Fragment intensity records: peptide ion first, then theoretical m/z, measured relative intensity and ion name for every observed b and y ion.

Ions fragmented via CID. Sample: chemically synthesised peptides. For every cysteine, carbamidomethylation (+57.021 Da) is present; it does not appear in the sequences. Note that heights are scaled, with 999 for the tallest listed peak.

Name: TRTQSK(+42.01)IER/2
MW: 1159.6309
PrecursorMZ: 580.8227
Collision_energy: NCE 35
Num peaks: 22
175.119 270 y1+
244.135 20 b4++
258.156 160 b2+
287.651 10 b5++
304.162 110 y2+
359.204 50 b3+
372.704 40 b6++
401.725 40 y6++
417.246 170 y3+
429.246 40 b7++
452.248 60 y7++
487.262 90 b4+
493.767 50 b8++
530.299 300 y8++
574.294 110 b5+
587.351 130 y4+
674.383 340 y5+
744.400 330 b6+
802.442 260 y6+
857.484 470 b7+
903.489 829 y7+
986.527 999 b8+

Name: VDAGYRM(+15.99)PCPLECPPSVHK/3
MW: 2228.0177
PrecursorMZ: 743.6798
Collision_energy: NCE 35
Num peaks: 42
215.103 12 b2+
284.172 75 y2+
286.140 37 b3+
332.692 75 y6++
343.161 50 b4+
383.240 25 y3+
405.184 25 b7++
412.708 150 y7++
453.711 50 b8++
470.272 62 y4+
477.229 50 y8++
506.225 75 b5+
533.726 325 b9++
567.325 200 y5+
582.252 500 b10++
638.794 462 b11++
662.326 112 b6+
664.378 999 y6+
703.316 562 b12++
710.839 500 y12++
783.331 437 b13++
784.357 200 y13++
809.361 212 b7+
824.408 800 y7+
831.857 50 b14++
862.407 412 y14++
880.384 37 b15++
906.414 25 b8+
923.900 25 b16++
943.939 187 y15++
953.451 537 y8+
972.450 362 y16++
973.434 287 b17++
1007.968 575 y17++
1041.963 262 b18++
1065.482 75 y18++
1066.535 712 y9+
1163.497 550 b10+
1276.581 50 b11+
1405.624 62 b12+
1565.655 37 b13+
1567.707 12 y13+

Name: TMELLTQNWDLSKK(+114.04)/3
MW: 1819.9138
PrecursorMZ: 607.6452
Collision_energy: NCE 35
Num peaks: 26
233.095 160 b2+
261.156 70 y1+
352.701 20 y5++
362.138 90 b3+
389.251 30 y2+
445.740 30 y6++
475.222 120 b4+
476.283 200 y3+
502.762 70 y7++
566.791 180 y8++
588.306 290 b5+
589.367 300 y4+
617.315 160 y9++
673.857 240 y10++
689.354 50 b6+
704.394 310 y5+
730.399 420 y11++
780.890 150 b13++
794.920 999 y12++
817.412 30 b7+
860.440 60 y13++
890.473 50 y6+
931.455 50 b8+
1004.516 50 y7+
1232.562 20 b10+
1233.622 10 y9+

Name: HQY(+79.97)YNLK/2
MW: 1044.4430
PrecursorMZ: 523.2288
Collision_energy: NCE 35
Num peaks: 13
260.197 110 y2+
266.125 240 b2+
374.240 50 y3+
393.634 10 b5++
450.176 70 b6++
454.699 160 y6++
509.154 110 b3+
537.303 100 y4+
672.218 110 b4+
780.333 999 y5+
786.261 420 b5+
899.345 609 b6+
908.391 669 y6+

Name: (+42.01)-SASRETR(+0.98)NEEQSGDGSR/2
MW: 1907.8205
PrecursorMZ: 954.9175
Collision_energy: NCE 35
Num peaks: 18
319.172 999 y3+
434.199 40 y4+
444.220 70 b4+
491.221 40 y5+
573.263 50 b5+
706.311 260 y7+
795.835 60 b14++
811.362 40 y14++
835.354 250 y8+
964.397 210 y9+
1074.481 90 b9+
1078.440 579 y10+
1203.524 100 b10+
1331.582 40 b11+
1336.572 70 y12+
1465.615 30 y13+
1590.663 500 b14+
1734.716 80 b16+